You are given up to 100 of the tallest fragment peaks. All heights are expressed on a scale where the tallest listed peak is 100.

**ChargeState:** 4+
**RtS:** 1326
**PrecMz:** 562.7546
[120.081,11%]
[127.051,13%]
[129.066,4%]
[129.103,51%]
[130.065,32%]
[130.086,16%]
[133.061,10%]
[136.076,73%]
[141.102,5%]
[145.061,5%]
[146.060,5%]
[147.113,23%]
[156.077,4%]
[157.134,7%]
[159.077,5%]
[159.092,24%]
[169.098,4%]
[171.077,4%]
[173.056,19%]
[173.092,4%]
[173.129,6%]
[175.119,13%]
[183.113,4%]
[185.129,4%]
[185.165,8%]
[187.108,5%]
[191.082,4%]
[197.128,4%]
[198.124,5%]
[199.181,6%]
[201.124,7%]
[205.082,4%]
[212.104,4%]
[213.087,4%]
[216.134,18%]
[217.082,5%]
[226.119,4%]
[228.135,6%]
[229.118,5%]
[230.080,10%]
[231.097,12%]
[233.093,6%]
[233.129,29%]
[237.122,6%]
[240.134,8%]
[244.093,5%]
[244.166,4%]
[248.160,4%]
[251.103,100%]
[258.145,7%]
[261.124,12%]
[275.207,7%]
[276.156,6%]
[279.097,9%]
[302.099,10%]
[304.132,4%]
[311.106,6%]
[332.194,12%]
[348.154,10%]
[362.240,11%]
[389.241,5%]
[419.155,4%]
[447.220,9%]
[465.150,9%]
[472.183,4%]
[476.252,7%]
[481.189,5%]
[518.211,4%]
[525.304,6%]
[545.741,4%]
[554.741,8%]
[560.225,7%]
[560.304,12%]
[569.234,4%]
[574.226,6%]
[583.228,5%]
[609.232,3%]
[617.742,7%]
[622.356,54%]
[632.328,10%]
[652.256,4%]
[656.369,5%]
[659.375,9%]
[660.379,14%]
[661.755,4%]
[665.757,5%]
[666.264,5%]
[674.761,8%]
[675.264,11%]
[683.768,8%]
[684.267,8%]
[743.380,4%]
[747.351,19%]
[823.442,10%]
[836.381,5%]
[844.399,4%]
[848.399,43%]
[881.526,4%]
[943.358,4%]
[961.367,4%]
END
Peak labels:
| m/z | ion |
|---|---|
| 147.113 | y1 |
| 275.207 | y2 |
| 362.240 | y3 |
| 525.304 | y4 |
| 622.356 | y5 |
| 583.228 | b9(2+) |
| 683.768 | b11(2+) |
| 129.103 | y1-18 |
| 130.086 | y1-17 |
| 961.367 | b8-18 |
| 481.189 | b8-18(2+) |
| 574.226 | b9-18(2+) |
| 617.742 | b10-18(2+) |
| 674.761 | b11-18(2+) |
| 231.097 | a2 |
| 348.154 | PYS internal |
| 476.252 | PYSK internal |
| 136.076 | imm Y |
| 159.092 | imm W |
| 675.264 | b11-18(2+) M+1 |
| 684.267 | b11(2+) M+1 |
Suggested sequence: EEEHHESTWSNPYPYSKK [highly likely]
Modified residues: none; Molecular formula: C100H138N26O34; Monoisotopic mass: 2246.9869 Da; Matched intensity: 34%; Backbone bonds with an ion: 7 of 17; Neutral mass: 2246.989 Da; Specificity: one end was not made by the enzyme; Stretches of unproven order: E1-W9, S10-N11, P12-Y13

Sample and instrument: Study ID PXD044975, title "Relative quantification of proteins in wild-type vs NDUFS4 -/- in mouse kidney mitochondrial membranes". The sample was taken from Mus musculus. The sample: material: kidney mitochondrial membranes; genotype: wild type; health: healthy; time: age 4-5 weeks. Digestion: trypsin. Which instrument and fragmentation? Q Exactive HF and HCD.